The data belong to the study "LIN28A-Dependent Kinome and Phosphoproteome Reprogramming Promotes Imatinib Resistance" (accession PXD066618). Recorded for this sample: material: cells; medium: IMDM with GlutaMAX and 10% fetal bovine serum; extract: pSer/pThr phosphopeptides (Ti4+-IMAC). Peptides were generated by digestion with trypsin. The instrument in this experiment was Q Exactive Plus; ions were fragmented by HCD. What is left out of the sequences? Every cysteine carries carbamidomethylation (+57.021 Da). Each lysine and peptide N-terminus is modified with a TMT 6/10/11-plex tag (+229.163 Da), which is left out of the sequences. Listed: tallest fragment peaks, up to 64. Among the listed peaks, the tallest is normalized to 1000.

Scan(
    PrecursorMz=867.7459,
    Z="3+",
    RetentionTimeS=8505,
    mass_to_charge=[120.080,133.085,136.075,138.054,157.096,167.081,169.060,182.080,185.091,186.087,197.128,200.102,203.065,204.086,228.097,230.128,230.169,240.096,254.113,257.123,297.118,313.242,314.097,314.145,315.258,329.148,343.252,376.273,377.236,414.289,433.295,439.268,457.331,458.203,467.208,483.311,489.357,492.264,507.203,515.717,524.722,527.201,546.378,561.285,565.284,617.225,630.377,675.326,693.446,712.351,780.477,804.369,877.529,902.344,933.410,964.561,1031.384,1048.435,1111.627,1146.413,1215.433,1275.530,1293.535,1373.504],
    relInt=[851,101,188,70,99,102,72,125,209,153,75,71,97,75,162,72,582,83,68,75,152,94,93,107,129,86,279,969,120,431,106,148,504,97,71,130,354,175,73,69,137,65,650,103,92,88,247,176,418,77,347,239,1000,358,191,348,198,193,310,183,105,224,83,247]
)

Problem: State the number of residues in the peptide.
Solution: Its length is 19 residues.

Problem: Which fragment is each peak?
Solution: 376.27 is y(1); 489.36 is y(2); 546.38 is y(3); 693.45 is y(4); 780.48 is y(5); 877.53 is y(6); 439.27 is y(6)^2; 964.56 is y(7); 1111.63 is y(8); 377.24 is b(1); 492.26 is b(2); 902.34 is b(5); 1031.38 is b(6); 1146.41 is b(7); 561.29 is b(3)-H3PO4; 675.33 is b(4)-H3PO4; 804.37 is b(5)-H3PO4; 933.41 is b(6)-H3PO4; 1048.44 is b(7)-H3PO4; 1215.43 is b(8)-H2O; 1293.54 is b(10)-H3PO4; 1373.50 is b(10)-H2O; 157.10 is internal SP-CO; 167.08 is internal SP-H2O; 185.09 is internal SP; 203.07 is internal DS; 120.08 is F immonium; 230.17 is whole tag

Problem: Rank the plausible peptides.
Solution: FDS[+79.9663]NEEDSASVFSPSFGLK [high]

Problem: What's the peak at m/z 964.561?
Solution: The peak at m/z 964.561 comes from y(7), that is, the last 7 residues (SPSFGLK), charge 1+.

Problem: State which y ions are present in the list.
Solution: y1, y2, y3, y4, y5, y6, y7 and y8.

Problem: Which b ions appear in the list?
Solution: b1, b2, b5, b6 and b7.